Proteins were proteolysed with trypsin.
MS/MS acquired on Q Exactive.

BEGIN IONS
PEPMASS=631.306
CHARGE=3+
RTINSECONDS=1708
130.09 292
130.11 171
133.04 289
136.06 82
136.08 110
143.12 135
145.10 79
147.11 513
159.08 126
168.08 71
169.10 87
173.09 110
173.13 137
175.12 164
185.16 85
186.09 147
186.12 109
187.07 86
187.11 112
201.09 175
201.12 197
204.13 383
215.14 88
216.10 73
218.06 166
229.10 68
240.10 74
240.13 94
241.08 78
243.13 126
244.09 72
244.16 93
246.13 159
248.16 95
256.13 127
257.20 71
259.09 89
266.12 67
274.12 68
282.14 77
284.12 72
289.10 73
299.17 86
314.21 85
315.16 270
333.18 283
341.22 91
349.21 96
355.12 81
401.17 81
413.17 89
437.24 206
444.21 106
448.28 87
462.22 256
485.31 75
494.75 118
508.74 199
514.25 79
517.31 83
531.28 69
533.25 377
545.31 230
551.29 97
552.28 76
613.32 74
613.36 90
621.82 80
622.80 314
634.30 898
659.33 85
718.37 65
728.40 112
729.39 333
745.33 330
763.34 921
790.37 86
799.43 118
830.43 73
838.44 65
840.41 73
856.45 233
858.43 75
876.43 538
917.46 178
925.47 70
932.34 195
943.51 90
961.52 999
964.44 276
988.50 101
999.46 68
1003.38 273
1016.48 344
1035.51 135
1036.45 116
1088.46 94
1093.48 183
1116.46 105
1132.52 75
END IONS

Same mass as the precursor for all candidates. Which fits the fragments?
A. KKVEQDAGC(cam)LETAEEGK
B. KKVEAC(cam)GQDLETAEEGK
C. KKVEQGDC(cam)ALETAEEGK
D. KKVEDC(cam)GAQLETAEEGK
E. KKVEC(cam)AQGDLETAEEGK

KKVEQDAGC(cam)LETAEEGK, candidate A. Count the b and y ions that match: 18 for A, 12 for B, 13 for C, 12 for D and 12 for E.

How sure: very high
Identified fragments: y7 (763.34), y6 (634.30), y8 (876.43), y1 (147.11), y2 (204.13), y5 (533.25), b9 (1016.48), y7-H2O (745.33), y1-NH3 (130.09), Imm-C(cam) (133.04), y3 (333.18), y3-H2O (315.16), y4 (462.22), b8 (856.45), b9 2+ (508.74), y10 (1093.48), internal AE (201.09), internal GC(cam) (218.06), internal C(cam)L-CO (246.13), internal DA-CO (159.08), internal LE (243.13), b7 (799.43), y9 (1036.45), b6 (728.40), y2-NH3 (187.11), internal TA (173.09), y2-H2O (186.12), y4-H2O (444.21), b5 (613.36), internal EE (259.09), internal LE-CO (215.14), internal DA (187.07), internal TA-CO (145.10), internal EE-H2O (241.08), b4 (485.31), internal AGC(cam) (289.10), internal QD-CO (216.10), internal QD (244.09), b2 (257.20), b9-NH3 (999.46), internal C(cam)L (274.12), b8-H2O (838.44)